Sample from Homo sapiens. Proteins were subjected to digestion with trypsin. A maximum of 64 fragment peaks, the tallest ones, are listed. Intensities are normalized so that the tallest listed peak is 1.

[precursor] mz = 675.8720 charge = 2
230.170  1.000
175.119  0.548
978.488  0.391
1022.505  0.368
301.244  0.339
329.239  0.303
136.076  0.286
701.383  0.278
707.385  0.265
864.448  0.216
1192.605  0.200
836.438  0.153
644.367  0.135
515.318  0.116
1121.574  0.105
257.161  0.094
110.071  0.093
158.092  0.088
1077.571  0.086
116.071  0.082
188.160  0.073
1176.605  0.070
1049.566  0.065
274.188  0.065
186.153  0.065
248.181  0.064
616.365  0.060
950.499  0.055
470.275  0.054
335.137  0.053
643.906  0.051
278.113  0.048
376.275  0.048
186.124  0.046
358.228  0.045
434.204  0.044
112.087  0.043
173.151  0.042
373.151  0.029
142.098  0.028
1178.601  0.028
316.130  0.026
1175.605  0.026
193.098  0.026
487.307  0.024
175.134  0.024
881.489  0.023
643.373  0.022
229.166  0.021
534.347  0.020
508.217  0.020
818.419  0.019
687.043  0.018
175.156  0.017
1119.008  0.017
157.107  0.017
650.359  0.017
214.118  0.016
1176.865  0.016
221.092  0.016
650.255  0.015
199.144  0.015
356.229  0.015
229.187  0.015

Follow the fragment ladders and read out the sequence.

A neutral mass of 1349.729 Da follows from the precursor at m/z 675.8720 with charge 2+.

Take water plus a proton (19.018) as the start and read the y series from the C-terminus:
y1 175.119: +156.101 = R
y2 274.188: +99.069 = V
y4 487.307: +213.119 = a gap that fits G + R, or N + V (order open)
y5 650.359: +163.052 = Y
y6 707.385: +57.026 = G
y7 836.438: +129.053 = E
y8 1022.505: +186.067 = W
From the last y ion to the whole peptide (MH+): 328.23 = V with the terminal +229.16

b-ion ladder, read starting at the N-terminus, from a single proton (1.007):
b1 329.239: +328.232 = V with the terminal +229.16
b2 515.318: +186.079 = W
b3 644.367: +129.049 = E
b4 701.383: +57.016 = G
b5 864.448: +163.065 = Y
b6 978.488: +114.040 = N
b7 1077.571: +99.083 = V
Gap between the last b ion and the whole peptide (MH+, less water): 255.16 = a gap that fits R + V (order open)

The matched peptide is [TMT6plex]-VWEGYNVVR, calculated mass 1349.729 Da.

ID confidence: 0.99
Ion assignments:
112.087  imm. R-NH3
136.076  imm. Y
157.107  y1-H2O
158.092  y1-NH3
175.119  y1
186.124  internal NV-CO
193.098  internal GY-CO
199.144  internal VV
214.118  internal NV
221.092  internal GY
230.170  cleaved tag
257.161  y2-NH3
274.188  y2
278.113  internal YN
301.244  a1
316.130  internal WE
329.239  b1
335.137  internal GYN
356.229  y3-NH3
373.151  internal WEG
434.204  internal GYNV
470.275  y4-NH3
487.307  y4
515.318  b2
616.365  a3
644.367  b3
650.359  y5
701.383  b4
707.385  y6
818.419  y7-H2O
836.438  y7
864.448  b5
950.499  a6
978.488  b6
1022.505  y8
1049.566  a7
1077.571  b7